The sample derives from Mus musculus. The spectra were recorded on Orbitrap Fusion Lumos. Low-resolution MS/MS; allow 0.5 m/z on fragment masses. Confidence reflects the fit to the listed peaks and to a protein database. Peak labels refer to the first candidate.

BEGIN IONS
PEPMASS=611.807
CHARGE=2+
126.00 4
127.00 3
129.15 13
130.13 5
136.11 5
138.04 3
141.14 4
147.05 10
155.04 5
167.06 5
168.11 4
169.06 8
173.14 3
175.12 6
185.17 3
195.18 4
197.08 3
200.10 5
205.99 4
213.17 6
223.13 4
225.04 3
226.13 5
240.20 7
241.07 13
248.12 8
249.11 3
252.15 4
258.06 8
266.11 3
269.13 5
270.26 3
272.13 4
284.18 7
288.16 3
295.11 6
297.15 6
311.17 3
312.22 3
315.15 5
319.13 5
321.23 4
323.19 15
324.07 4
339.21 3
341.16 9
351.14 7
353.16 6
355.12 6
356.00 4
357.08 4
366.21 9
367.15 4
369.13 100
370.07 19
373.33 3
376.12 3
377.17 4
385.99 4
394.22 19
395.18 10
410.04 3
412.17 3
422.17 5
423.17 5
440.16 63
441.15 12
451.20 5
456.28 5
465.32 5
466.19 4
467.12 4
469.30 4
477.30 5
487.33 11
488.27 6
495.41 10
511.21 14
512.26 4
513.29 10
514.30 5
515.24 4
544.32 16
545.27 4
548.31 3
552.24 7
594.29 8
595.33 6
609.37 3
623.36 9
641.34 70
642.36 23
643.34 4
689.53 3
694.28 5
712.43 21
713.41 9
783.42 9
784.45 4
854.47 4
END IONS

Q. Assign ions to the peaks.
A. 147.05 y1 +K, 248.12 y2 +T, 319.13 y3 +A, 487.33 y5 +PA, 544.32 y6 +G, 641.34 y7 +P, 712.43 y8 +A, 783.42 y9 +A, 854.47 y10 +A, 241.07 b2 +[-17.0265]-QE, 369.13 b3 +Q, 440.16 b4 +A, 511.21 b5 +A, 129.15 y1-H2O, 469.30 y5-H2O, 623.36 y7-H2O, 223.13 b2-H2O, 351.14 b3-H2O, 422.17 b4-H2O, 213.17 a2, 341.16 a3, 412.17 a4, 370.07 b3 iso1, 441.15 b4 iso1, 512.26 b5 iso1, 545.27 y6 iso1, 642.36 y7 iso1, 713.41 y8 iso1, 784.45 y9 iso1

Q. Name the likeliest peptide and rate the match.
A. [-17.0265]-QEQAAAPGPAATK
ID confidence: confident, 99%

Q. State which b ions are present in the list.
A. b2, b3, b4 and b5.

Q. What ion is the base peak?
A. The peak at m/z 369.13 is b3: the first 3 residues (QEQ), charge 1+.